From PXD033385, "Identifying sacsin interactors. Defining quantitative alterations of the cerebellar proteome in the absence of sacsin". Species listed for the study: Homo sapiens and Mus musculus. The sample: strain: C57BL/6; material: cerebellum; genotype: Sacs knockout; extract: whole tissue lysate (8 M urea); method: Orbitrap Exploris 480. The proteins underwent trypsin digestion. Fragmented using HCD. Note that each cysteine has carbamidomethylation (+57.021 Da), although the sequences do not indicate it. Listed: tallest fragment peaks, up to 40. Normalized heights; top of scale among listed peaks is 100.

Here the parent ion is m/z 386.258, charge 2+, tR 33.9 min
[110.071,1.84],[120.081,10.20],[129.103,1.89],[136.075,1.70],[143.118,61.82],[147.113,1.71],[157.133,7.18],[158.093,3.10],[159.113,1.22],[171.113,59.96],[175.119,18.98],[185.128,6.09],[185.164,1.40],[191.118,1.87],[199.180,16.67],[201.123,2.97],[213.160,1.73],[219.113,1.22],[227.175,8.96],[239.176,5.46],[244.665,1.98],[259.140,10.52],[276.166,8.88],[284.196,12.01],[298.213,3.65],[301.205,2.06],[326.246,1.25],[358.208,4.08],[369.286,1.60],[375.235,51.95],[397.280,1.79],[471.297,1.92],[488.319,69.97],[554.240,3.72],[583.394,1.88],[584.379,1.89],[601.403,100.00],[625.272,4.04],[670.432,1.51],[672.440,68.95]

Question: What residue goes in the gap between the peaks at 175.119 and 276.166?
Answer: The interval measures 101.047 and matches threonine (T), residue mass 101.048.

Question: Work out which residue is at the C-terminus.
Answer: Arginine (R)

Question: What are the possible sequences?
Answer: VALLVTR
Probability: 0.99

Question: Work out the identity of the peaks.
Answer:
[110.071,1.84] ?,[120.081,10.20] ?,[129.103,1.89] ?,[136.075,1.70] ?,[143.118,61.82] a(2),[147.113,1.71] ?,[157.133,7.18] internal AL-CO,[158.093,3.10] y(1)-NH3,[159.113,1.22] ?,[171.113,59.96] b(2),[175.119,18.98] y(1),[185.128,6.09] internal AL,[185.164,1.40] internal LV-CO,[191.118,1.87] ?,[199.180,16.67] internal LL-CO,[201.123,2.97] internal VT,[213.160,1.73] internal LV,[219.113,1.22] ?,[227.175,8.96] internal LL,[239.176,5.46] ?,[244.665,1.98] y(4) 2+,[259.140,10.52] y(2)-NH3,[276.166,8.88] y(2),[284.196,12.01] b(3),[298.213,3.65] internal ALL,[301.205,2.06] y(5) 2+,[326.246,1.25] internal LLV,[358.208,4.08] y(3)-NH3,[369.286,1.60] a(4),[375.235,51.95] y(3),[397.280,1.79] b(4),[471.297,1.92] y(4)-NH3,[488.319,69.97] y(4),[554.240,3.72] ?,[583.394,1.88] y(5)-H2O,[584.379,1.89] y(5)-NH3,[601.403,100.00] y(5),[625.272,4.04] ?,[670.432,1.51] ?,[672.440,68.95] y(6)

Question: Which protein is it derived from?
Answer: 5-oxoprolinase (OPLAH, O14841, Homo sapiens), residues 96 to 102; number of other genes with the same peptide: 1.

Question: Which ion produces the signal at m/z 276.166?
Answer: The ion y(2) gives the peak at m/z 276.166; it corresponds to the last 2 residues (TR), charge 1+.

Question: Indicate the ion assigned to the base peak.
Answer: The ion at m/z 601.403 is y(5), corresponding to the last 5 residues (LLVTR), charge 1+.